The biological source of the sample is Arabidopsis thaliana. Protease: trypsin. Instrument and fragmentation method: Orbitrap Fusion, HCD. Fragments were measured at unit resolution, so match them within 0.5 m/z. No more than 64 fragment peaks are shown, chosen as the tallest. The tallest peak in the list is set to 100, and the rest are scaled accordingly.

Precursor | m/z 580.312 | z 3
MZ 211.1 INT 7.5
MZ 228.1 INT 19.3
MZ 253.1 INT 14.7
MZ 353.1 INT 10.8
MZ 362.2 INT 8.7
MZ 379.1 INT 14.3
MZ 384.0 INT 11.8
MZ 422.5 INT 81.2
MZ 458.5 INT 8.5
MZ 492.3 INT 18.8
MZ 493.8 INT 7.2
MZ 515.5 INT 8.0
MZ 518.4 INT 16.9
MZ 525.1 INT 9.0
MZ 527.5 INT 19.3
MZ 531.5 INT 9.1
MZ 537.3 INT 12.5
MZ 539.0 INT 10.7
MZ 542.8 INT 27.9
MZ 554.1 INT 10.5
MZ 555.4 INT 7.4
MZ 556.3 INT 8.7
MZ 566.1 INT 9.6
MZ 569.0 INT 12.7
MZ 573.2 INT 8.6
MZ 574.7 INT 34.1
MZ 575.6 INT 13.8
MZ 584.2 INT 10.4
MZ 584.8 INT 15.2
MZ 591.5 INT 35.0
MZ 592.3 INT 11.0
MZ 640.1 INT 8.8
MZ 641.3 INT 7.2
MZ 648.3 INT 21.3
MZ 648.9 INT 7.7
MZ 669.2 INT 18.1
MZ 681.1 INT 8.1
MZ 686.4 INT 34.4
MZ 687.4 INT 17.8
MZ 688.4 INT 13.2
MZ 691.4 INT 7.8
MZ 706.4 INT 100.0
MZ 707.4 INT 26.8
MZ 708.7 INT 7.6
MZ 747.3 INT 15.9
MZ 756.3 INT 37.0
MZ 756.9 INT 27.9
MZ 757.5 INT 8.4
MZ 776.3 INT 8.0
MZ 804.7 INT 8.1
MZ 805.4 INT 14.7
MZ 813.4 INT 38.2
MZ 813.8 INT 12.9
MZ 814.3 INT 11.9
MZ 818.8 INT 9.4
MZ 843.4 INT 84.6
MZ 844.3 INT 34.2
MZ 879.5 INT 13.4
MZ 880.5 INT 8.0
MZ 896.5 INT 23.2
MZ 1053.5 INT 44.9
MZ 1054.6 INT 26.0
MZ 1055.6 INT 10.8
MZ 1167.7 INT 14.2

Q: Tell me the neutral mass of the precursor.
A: It is 1737.914 Da, since (m/z − 1.00728) × 3 gives that value.

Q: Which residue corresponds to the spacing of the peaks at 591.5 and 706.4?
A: Gap 114.9: aspartate (D), residue mass 115.0.

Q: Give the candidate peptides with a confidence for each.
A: LNTDKNPIHDVLGFR (almost certain, 99%)

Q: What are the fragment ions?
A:
379.1 → y3 +GFR
492.3 → y4 +L
591.5 → y5 +V
706.4 → y6 +D
843.4 → y7 +H
422.5 → y7(2+)
1053.5 → y9 +PI
527.5 → y9(2+)
1167.7 → y10 +N
584.2 → y10(2+)
648.3 → y11(2+) +K
756.3 → y13(2+) +TD
813.4 → y14(2+) +N
542.8 → y14(3+)
228.1 → b2 +LN
686.4 → b6
896.5 → b8 +PI
681.1 → b12(2+)
362.2 → y3-NH3
211.1 → b2-NH3
555.4 → b5-NH3
592.3 → y5 iso1
687.4 → b6 iso1
707.4 → y6 iso1
844.3 → y7 iso1
1054.6 → y9 iso1

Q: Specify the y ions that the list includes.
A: y3, y4, y5, y6, y7, y9, y10, y11, y13 and y14.